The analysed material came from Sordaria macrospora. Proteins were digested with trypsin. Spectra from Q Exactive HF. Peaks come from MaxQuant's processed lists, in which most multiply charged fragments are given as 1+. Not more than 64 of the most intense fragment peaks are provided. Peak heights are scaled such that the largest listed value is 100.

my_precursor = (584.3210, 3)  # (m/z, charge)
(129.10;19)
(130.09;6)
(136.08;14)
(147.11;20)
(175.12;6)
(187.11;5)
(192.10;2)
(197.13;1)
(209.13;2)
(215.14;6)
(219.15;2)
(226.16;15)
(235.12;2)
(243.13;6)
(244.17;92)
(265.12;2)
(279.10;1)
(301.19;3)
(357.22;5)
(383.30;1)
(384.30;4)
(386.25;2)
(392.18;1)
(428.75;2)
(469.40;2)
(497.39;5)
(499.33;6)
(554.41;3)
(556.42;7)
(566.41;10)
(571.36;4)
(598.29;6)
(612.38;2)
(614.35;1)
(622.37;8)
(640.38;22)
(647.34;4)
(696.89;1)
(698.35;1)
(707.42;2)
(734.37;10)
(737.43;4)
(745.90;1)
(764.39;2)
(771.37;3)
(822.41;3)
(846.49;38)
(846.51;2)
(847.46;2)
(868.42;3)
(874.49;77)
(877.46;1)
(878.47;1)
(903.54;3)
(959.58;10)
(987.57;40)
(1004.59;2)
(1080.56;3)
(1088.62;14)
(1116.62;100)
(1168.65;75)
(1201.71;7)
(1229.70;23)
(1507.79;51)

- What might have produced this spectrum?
  1) LSRPVSPHLEIYDPK (0.99)

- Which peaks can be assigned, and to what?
  y1 = 147.11, y2 = 244.17, y6 = 764.39, y7 = 877.46, b3 = 357.22, b6 = 640.38, b7 = 737.43, b8 = 874.49, b9 = 987.57, b10 = 1116.62, b11 = 1229.70, b12^2 = 696.89, b13 = 1507.79, y1-18 = 129.10, y1-17 = 130.09, y2-18 = 226.16, b6-18 = 622.37, b8-18^2 = 428.75, a6 = 612.38, a8 = 846.49, a9 = 959.58, a10 = 1088.62, a11 = 1201.71, VS internal = 187.11, PV internal = 197.13, LE-28 internal = 215.14, PH internal = 235.12, LE internal = 243.13, YD internal = 279.10, IYD internal = 392.18, imm Y = 136.08, y7 isotope = 878.47